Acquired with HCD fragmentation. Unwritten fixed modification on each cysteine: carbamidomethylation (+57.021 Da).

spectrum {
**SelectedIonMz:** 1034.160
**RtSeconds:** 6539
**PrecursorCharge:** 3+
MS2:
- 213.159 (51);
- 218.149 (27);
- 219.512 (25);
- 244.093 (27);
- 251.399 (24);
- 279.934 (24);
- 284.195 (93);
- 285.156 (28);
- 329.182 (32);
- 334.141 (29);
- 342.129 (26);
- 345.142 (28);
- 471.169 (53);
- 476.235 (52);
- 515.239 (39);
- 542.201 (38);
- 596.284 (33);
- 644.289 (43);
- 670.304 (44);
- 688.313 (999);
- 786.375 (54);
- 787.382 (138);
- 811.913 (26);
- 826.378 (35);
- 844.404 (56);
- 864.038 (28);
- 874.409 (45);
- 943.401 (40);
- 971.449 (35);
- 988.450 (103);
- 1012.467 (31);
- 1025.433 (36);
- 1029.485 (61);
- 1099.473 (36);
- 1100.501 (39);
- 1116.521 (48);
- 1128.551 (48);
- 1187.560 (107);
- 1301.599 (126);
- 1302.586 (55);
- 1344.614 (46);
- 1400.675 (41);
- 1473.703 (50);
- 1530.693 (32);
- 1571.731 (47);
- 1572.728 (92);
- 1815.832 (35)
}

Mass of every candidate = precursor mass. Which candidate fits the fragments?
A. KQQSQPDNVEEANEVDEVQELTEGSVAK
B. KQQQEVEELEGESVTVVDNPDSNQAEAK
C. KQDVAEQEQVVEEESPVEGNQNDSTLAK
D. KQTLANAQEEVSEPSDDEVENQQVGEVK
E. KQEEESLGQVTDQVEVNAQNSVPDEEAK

E, peptide KQEEESLGQVTDQVEVNAQNSVPDEEAK.

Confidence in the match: confident, 99%
Interpreted peaks: y_2 = 218.149, int DQ = 244.093, int GQV = 285.156, y_3-H2O = 329.182, int PDE = 342.129, int TDQ = 345.142, int PDEE = 471.169, y_4 = 476.235, b_4 = 515.239, b_5 = 644.289, y_6-H2O = 670.304, y_6 = 688.313, b_14++ = 786.375, y_7 = 787.382, b_7 = 844.404, y_8 = 874.409, y_9-NH3 = 971.449, y_9 = 988.450, b_9-NH3 = 1012.467, b_9 = 1029.485, y_10-NH3 = 1099.473, y_20++ = 1100.501, y_10 = 1116.521, b_10 = 1128.551, y_11 = 1187.560, y_12 = 1301.599, b_12 = 1344.614, y_13 = 1400.675, b_14 = 1571.731